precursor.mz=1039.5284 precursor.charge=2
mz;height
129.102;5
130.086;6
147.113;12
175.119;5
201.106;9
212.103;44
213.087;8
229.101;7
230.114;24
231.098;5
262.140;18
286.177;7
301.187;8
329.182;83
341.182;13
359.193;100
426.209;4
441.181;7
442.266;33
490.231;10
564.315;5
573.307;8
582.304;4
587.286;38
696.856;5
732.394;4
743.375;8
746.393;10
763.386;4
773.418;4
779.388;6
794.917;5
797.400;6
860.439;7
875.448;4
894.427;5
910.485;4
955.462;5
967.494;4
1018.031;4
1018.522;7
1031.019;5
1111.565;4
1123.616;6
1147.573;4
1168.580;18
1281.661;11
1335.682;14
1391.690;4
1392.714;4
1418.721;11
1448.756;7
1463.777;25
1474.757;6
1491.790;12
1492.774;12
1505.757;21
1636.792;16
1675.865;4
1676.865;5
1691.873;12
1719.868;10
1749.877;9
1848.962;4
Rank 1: [+43.0058]-SVVLMSHLGRPDGVPMPDK (0.99)
Modifications: carbamylation on the N-terminus
Calculated mass: 2077.0449 Da
Precursor mass error: -1.3 ppm
Protein's organism: Homo sapiens
Precursor neutral mass: 2077.042 Da
Peak assignments: {"y1": 147.113, "y2": 262.140, "y3": 359.193, "y4": 490.231, "y5": 587.286, "y7": 743.375, "y9": 955.462, "y10": 1111.565, "y11": 1168.580, "y12": 1281.661, "y13": 1418.721, "y14": 1505.757, "y15": 1636.792, "y16": 1749.877, "y16++": 875.448, "y17": 1848.962, "b2": 230.114, "b3": 329.182, "b4": 442.266, "b5": 573.307, "b7": 797.400, "b8": 910.485, "b9": 967.494, "b10": 1123.616, "b12": 1335.682, "b13": 1392.714, "b13++": 696.856, "b14": 1491.790, "b14++": 746.393, "b15++": 794.917, "b16": 1719.868, "b16++": 860.439, "y1-H2O": 129.102, "y1-NH3": 130.086, "y3-H2O": 341.182, "b2-H2O": 212.103, "b7-H2O": 779.388, "b14-NH3": 1474.757, "a3": 301.187, "a14": 1463.777, "a16": 1691.873, "precursor-NH3++": 1031.019, "internal-PM-CO": 201.106, "internal-PD": 213.087, "internal-PM": 229.101, "internal-GRPD": 426.209, "internal-PMPD": 441.181}

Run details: The biological source of the sample is Homo sapiens. Sample details: clinical group: histologically normal; time: adult; material: CD4+ T cells; extract: basic reversed-phase peptide fractionation; method: basic reversed-phase fractionation, LTQ Orbitrap Elite; fraction: 16. Proteins were subjected to digestion with trypsin. The experiment used HCD for fragmentation.